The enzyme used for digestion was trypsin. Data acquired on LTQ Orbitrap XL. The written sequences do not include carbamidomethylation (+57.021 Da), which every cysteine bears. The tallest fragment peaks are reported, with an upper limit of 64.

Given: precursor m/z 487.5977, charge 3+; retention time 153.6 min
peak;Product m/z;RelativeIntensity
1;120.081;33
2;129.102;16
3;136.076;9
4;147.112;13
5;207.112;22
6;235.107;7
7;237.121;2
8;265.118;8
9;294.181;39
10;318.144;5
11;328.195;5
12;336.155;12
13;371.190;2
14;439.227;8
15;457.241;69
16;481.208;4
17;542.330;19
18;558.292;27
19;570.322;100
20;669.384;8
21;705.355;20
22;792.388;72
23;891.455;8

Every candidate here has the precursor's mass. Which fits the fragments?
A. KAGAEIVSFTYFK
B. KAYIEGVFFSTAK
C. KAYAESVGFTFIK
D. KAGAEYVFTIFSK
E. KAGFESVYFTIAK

It's A: KAGAEIVSFTYFK.

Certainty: very strong
Peak assignments: 120.081 (b3-H2O++), 129.102 (y1-H2O), 136.076 (immonium Y), 147.112 (y1), 207.112 (internal-SF-CO), 235.107 (internal-SF), 237.121 (internal-TY-CO), 265.118 (internal-TY), 294.181 (y2), 318.144 (internal-SFT-H2O), 328.195 (b4), 336.155 (internal-SFT), 371.190 (internal-GAEI), 439.227 (b5-H2O), 457.241 (b5), 542.330 (a6), 558.292 (y4), 570.322 (b6), 669.384 (b7), 705.355 (y5), 792.388 (y6), 891.455 (y7)